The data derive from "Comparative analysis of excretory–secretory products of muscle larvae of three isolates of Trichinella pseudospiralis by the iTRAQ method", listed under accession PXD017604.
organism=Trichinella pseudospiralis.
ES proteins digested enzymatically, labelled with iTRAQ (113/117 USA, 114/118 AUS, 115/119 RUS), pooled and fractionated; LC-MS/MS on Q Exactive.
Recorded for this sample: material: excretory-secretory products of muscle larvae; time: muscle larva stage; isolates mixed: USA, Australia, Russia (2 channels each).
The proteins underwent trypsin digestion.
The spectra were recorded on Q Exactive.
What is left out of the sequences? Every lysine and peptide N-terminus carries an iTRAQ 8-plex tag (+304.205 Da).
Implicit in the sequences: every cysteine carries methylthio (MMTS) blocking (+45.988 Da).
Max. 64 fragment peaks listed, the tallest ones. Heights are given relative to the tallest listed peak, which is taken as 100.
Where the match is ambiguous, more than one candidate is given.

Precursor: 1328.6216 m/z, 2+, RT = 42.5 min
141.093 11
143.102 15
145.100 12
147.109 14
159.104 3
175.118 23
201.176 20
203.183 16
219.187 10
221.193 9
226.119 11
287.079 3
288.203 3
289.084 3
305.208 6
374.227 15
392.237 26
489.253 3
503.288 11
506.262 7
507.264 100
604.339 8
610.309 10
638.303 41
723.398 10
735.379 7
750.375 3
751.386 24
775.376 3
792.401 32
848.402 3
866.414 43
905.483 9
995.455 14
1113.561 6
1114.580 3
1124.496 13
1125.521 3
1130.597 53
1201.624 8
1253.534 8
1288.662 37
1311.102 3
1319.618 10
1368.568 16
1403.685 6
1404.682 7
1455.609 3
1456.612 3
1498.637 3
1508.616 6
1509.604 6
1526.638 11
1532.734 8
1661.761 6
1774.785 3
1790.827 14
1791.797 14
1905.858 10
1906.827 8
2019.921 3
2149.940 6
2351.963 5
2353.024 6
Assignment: SDMIDEEEDSAPQIGMTGGTLR
Estimated probability: 99%
Lower-ranked matches: none found
Modified residues: only the fixed ones | Elemental formula: C101[13C]7H178N29[15N]O43S2 | Monoisotopic mass: 2655.2311 Da | Mass error: -0.9 ppm | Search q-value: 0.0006 | Protein match: Uncharacterized protein (T4B_3451, A0A0V1IHH8) | Position in protein: 266-287 | Order not shown by the fragments: P12-Q13, G18-T20
Interpreted peaks: 507.264 -> b2 | 1130.597 -> y11 | 866.414 -> b5 | 638.303 -> b3 | 1288.662 -> y13 | 792.401 -> y8 | 392.237 -> b1 | 751.386 -> b4 | 175.118 -> y1 | 1368.568 -> b9 | 995.455 -> b6 | 1790.827 -> y17 | 1124.496 -> b7 | 1526.638 -> b11 | 503.288 -> y5 | 226.119 -> internal PQ | 1319.618 -> p-H2O++ | 723.398 -> a4 | 1905.858 -> y18 | 610.309 -> a3 | 905.483 -> y9 | 1201.624 -> y12 | 1532.734 -> y15 | 1253.534 -> b8 | 604.339 -> y6 | 735.379 -> y7 | 1404.682 -> y14 iso1 | 1403.685 -> y14 | 1661.761 -> y16 | 1113.561 -> y11-NH3 | 2149.940 -> y20 | 1508.616 -> b11-H2O | 305.208 -> intact tag | 2351.963 -> b20-NH3 | 775.376 -> y8-NH3 | 1456.612 -> b10 iso1 | 1455.609 -> b10 | 288.203 -> y2 | 489.253 -> b2-H2O | 1498.637 -> a11 | 848.402 -> b5-H2O